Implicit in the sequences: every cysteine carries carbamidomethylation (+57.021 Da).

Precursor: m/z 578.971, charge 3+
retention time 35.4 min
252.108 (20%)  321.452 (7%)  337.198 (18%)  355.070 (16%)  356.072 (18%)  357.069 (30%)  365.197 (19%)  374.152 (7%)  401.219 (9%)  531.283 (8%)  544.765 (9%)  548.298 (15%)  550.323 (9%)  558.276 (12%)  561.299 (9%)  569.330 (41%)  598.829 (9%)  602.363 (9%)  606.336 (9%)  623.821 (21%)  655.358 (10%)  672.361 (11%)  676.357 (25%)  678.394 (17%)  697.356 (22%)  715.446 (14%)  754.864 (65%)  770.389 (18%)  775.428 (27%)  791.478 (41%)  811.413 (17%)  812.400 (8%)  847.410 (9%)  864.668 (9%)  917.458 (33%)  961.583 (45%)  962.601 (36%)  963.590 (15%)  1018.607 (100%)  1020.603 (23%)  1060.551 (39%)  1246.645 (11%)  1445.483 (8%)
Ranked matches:
  ILDFWGEVVQMNRK (confidence 0.99)
Calculated monoisotopic mass: 1733.8923 Da
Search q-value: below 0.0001
Assignments:
y4	548.298
y5	676.357
y6	775.428
y9	1060.551
y10	1246.645
y10++	623.821
y11++	697.356
y12++	754.864
y13++	811.413
int. QMN	374.152
Likely interfering peptide: HGGILQYVLR, charge 2, m/z 578.33; its peaks: b3 252.108, b6 606.336, y5 678.394, y6 791.478, y8 961.583, y9 1018.607

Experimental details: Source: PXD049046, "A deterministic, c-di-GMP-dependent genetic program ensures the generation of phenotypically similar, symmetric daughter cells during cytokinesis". organism=Myxococcus xanthus. Recorded for this sample: material: cells; treatment: biotin 100 µM and cephalexin 35 µg/ml; time: 4 h; medium: 1% CTT liquid medium; extract: streptavidin enrichment of biotinylated proteins, on-bead tryptic digest. Proteins were proteolysed with trypsin. For these measurements the instrument was Orbitrap Exploris 480 and fragmentation was done by HCD.